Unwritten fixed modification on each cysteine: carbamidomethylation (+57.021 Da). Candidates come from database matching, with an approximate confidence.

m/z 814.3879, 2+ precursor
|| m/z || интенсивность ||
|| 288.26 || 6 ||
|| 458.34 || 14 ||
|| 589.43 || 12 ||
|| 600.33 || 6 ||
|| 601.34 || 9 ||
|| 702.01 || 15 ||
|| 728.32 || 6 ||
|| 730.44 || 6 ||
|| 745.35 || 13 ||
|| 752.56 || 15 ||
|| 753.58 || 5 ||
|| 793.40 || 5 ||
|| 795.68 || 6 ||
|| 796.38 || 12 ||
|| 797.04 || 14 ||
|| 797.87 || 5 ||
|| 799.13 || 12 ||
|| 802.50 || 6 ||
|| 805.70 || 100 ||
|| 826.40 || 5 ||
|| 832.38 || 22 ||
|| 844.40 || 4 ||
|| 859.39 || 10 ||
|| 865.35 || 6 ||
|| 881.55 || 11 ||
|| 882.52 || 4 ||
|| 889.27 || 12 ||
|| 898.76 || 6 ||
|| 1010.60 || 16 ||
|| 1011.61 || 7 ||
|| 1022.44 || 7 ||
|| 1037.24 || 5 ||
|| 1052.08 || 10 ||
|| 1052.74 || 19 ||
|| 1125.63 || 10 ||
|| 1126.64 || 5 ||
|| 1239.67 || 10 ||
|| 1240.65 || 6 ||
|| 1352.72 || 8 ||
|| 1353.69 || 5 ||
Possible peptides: {"QFLNDEEYMGILR": "confident"}
Calculated monoisotopic mass: 1626.7712 Da; Error: -6.1 ppm; Matched intensity: 58%; Bond coverage: 9 of 12; Protein: Uncharacterized protein (CHLRE_09g405950v5, A8J823); Position in protein: 77-89; Protein's organism: Chlamydomonas reinhardtii; Order taken from the database: Q1-F2, G10-I11, L12-R13
Peak identities:
mz,ion
805.70,p-H2O^2
1010.60,y8
752.56,y6
458.34,y4
589.43,y5
881.55,y7
1125.63,y9
1239.67,y10
859.39,b7-NH3
601.34,b5-NH3
1352.72,y11
1022.44,b8-NH3
1240.65,y10 M+1
730.44,b6-NH3
600.33,b5-H2O
288.26,y2
1126.64,y9 M+1
1353.69,y11 M+1
753.58,y6 M+1
882.52,y7 M+1

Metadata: Sample: Chlamydomonas reinhardtii. The sample: run type: fraction series; strain: UTEX 2337 (cell wall-less); material: whole cells; extract: nuclear extract (CelLytic PN kit); method: size exclusion fractionation (BioSep-SEC-s4000), Orbitrap Fusion; fraction: 34. Proteolysis was carried out with trypsin. MS2 resolution: low (0.5 m/z tolerance).